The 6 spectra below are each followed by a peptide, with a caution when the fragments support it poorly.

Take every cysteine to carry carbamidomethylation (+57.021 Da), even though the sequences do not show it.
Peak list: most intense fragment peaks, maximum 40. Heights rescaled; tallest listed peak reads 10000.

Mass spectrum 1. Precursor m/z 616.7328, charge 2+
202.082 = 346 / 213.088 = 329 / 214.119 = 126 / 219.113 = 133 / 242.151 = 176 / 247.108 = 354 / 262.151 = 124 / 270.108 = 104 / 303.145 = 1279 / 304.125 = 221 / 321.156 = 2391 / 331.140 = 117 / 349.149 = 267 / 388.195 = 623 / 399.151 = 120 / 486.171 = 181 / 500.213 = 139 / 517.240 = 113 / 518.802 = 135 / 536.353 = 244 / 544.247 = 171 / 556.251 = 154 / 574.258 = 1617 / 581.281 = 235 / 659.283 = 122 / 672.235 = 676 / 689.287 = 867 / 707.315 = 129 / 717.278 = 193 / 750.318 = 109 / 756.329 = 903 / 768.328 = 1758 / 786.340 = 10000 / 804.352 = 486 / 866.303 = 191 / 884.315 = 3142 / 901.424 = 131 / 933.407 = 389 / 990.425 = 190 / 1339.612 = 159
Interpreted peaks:
262.151: y2 +SR
486.171: y4 +GS[Phospho]
672.235: y6 +GE
884.315: y8 +PD
202.082: b3 +GSG
349.149: b4 +F
388.195: y4-98
517.240: y5-98
574.258: y6-98
689.287: y7-98
786.340: y8-98
866.303: y8-18
933.407: y9-98
990.425: y10-98
331.140: b4-18
321.156: a4
213.088: internal-PD
270.108: internal-PDG
399.151: internal-PDGE
Plausible peptides:
  GSGFPDGEGS[Phospho]SR 0.90
  GSGFPDGEGSS[Phospho]R 0.10
Localization is not certain.

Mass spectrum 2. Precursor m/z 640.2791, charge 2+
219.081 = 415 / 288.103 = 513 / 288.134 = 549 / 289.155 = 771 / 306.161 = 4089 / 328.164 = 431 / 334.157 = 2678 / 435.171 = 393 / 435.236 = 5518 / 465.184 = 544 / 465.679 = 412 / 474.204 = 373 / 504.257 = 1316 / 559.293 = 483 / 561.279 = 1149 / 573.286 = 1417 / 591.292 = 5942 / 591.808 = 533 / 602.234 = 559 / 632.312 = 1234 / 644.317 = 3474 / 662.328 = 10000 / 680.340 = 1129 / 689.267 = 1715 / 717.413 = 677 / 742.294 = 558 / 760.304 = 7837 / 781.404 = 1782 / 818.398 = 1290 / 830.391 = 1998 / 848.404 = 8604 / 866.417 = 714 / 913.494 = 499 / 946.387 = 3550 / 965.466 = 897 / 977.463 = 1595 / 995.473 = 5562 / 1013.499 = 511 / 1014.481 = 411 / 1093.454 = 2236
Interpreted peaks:
435.236: y3 +PYR
602.234: y4 +S[Phospho]
689.267: y5 +S
760.304: y6 +A
946.387: y7 +W
1093.454: y8 +F
591.292: b5
504.257: y4-98
662.328: y6-98
742.294: y6-18
848.404: y7-98
465.184: y7-17^2
995.473: y8-98
573.286: b5-18
306.161: internal-FW-28
334.157: internal-FW
Plausible peptides:
  SVFWASS[Phospho]PYR 0.99

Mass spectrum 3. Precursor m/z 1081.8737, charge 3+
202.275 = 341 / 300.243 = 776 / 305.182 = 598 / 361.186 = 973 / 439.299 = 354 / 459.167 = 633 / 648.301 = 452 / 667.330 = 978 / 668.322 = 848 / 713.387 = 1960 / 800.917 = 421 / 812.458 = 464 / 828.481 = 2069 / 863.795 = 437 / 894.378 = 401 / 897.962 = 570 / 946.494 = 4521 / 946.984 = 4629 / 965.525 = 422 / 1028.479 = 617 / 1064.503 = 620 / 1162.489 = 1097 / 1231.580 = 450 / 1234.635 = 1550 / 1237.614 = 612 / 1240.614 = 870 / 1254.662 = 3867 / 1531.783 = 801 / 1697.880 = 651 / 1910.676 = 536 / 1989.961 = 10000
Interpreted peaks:
305.182: y3 +TGK
828.481: y8
1234.635: y12
1531.783: y15 +PSL
1989.961: y19
1028.479: b9
1254.662: b11 +LL
800.917: y16-98^2
1697.880: y17-98
897.962: y18-98^2
946.494: y19-98^2
1237.614: b11-17
459.167: internal-PPPS[Phospho]
Plausible peptides:
  AEELVKDNELLPPPS[Phospho]PSLGSFDPLAELTGK 0.80
  AEELVKDNELLPPPSPS[Phospho]LGSFDPLAELTGK 0.10
Localization is not certain.

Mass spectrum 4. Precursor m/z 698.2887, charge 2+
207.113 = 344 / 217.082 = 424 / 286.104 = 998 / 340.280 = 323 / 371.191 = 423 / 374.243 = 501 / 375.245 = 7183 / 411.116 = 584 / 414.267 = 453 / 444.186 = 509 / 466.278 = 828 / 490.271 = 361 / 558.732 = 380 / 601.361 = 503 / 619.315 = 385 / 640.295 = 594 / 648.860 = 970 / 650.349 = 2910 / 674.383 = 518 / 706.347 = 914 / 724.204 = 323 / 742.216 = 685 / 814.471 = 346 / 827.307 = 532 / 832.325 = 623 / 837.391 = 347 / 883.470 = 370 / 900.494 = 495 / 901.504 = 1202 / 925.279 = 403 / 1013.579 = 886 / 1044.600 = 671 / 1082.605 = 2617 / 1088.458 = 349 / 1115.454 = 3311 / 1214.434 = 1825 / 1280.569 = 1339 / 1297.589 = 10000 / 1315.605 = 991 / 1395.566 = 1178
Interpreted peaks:
466.278: y3 +KYR
444.186: b4
832.325: b8-98
1395.566: parent
Plausible peptides:
  RGDDS[Phospho]FGDKYR 0.60
  another sequence or form 0.40

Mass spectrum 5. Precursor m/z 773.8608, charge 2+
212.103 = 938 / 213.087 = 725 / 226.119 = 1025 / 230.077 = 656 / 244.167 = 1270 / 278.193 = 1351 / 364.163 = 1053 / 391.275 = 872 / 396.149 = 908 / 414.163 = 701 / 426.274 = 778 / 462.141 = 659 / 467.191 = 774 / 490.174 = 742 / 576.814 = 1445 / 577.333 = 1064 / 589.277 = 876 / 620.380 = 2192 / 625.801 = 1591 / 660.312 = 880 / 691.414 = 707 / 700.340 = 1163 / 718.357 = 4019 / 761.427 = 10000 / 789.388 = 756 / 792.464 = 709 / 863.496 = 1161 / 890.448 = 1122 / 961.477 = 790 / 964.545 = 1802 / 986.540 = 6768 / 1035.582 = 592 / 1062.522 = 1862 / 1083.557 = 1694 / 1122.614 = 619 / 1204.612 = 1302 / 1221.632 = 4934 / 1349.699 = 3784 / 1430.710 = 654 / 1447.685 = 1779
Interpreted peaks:
718.357: y6
789.388: y7 +A
890.448: y8 +T
961.477: y9 +A
1062.522: y10 +T
213.087: b2 +DP
414.163: b4 +NS
426.274: y4-98
620.380: y6-98
700.340: y6-18
691.414: y7-98
792.464: y8-98
863.496: y9-98
964.545: y10-98
1035.582: y11-98
1122.614: y12-98
396.149: b4-18
467.191: b5-18
Plausible peptides:
  DPNSATATAPPS[Phospho]PLK 0.99

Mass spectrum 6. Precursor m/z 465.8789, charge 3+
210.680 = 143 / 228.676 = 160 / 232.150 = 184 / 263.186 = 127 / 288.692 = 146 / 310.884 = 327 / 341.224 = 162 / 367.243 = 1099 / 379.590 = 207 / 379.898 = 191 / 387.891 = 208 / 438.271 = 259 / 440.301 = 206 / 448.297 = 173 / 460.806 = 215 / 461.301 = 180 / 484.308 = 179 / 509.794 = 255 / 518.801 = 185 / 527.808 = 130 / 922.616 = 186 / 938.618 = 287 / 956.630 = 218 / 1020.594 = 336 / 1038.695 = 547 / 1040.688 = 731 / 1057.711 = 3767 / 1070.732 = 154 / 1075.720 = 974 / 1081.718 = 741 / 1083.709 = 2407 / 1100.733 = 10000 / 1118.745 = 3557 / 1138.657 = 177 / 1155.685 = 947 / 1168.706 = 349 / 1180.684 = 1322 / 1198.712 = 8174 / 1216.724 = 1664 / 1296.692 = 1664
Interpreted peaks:
341.224: y3 +PPK
438.271: y4 +P
Plausible peptides:
  LSMEDSKS[Phospho]PPPK 0.45
  LSMEDS[Phospho]KSPPPK 0.05
  LS[Phospho]MEDSKSPPPK 0.05
  another sequence or form 0.45
Localization is not certain.

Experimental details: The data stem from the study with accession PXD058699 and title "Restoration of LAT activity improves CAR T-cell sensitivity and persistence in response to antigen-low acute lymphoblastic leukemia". The sample under study is from Homo sapiens. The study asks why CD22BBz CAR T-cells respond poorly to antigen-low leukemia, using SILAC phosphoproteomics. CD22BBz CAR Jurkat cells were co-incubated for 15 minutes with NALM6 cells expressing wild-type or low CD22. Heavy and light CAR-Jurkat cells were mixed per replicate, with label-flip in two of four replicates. The digesting enzyme was trypsin. The measurements were made on Q Exactive HF-X. Fragments with a clear isotope pattern were recalculated as singly charged ions.